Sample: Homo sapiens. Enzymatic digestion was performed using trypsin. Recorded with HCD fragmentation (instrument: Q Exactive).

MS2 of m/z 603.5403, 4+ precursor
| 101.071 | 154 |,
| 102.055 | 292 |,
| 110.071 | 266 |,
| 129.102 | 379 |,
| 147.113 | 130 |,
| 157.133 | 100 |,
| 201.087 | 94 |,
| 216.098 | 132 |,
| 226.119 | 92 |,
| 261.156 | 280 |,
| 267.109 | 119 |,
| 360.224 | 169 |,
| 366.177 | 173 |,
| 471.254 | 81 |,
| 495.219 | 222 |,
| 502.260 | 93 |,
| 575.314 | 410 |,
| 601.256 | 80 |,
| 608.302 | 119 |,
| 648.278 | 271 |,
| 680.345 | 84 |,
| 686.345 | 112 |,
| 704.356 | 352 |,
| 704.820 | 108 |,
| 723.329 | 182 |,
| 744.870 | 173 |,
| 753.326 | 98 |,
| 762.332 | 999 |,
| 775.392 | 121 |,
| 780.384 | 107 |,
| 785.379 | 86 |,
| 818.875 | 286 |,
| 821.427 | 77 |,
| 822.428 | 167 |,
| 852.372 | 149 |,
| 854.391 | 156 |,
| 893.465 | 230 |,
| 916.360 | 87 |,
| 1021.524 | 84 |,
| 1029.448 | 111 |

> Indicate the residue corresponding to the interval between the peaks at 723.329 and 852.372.
It works out to 129.043, which fits glutamate (E) (residue mass 129.043).

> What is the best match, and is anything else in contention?
VQ[Deamidated]HELDEAEERADIAESQVNK - 0.95

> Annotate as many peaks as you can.
101.07: immonium Q, 102.06: immonium E, 110.07: immonium H, 129.10: y1-H2O, 147.11: y1, 201.09: int. EA, 216.10: int. SQ, 261.16: y2, 267.11: int. Q[Deamidated]H, 360.22: y3, 366.18: b3, 471.25: y4-NH3, 495.22: b4, 502.26: y9++, 575.31: y5, 608.30: b5, 680.35: y12++, 686.35: y6-H2O, 704.36: y6, 704.82: b12++, 723.33: b6, 744.87: y13++, 753.33: b13-H2O++, 762.33: b13++, 775.39: y7, 780.38: y14++, 818.88: b14++, 852.37: b7, 854.39: b15++